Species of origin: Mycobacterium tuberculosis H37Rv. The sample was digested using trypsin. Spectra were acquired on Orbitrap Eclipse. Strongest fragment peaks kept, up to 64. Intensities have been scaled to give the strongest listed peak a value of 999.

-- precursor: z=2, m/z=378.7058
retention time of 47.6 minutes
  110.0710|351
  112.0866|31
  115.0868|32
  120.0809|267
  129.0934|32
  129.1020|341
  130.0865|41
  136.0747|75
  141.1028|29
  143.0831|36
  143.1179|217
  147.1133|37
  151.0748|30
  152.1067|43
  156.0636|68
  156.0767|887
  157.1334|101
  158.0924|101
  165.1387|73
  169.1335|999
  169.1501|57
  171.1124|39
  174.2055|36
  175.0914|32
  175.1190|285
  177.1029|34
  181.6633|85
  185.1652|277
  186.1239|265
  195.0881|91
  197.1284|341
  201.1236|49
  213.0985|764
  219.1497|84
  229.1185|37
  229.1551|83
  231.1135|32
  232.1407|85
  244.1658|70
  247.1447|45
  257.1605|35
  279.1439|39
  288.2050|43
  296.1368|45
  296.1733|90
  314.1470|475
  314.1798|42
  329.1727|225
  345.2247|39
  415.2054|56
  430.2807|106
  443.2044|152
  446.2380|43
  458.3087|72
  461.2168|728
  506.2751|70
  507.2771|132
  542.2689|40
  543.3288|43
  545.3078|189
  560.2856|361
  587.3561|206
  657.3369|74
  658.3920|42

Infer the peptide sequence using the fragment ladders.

The precursor at m/z 378.7058, charge 2+, has a neutral mass of 755.397 Da.

From the C-terminus, the y series, with water plus one proton (19.018) as its origin:
y1 156.0767: +137.0589 = H
y2 213.0985: +57.0218 = G
y3 314.1470: +101.0485 = T
y4 461.2168: +147.0698 = F
y5 560.2856: +99.0688 = V
y6 657.3369: +97.0513 = P
End of the y ladder to MH+: 99.07 = V

The peptide in the match is VPVFTGH, at 755.397 Da by calculation.

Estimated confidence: confident, 99%
Ions assigned: 110.0710 Imm-H; 120.0809 Imm-F; 156.0767 y1; 169.1335 a2; 195.0881 y2-H2O; 197.1284 b2; 213.0985 y2; 219.1497 internal VF-CO; 231.1135 y4++; 247.1447 internal VF; 296.1368 y3-H2O; 314.1470 y3; 329.1727 y6++; 443.2044 y4-H2O; 461.2168 y4; 542.2689 y5-H2O; 560.2856 y5; 657.3369 y6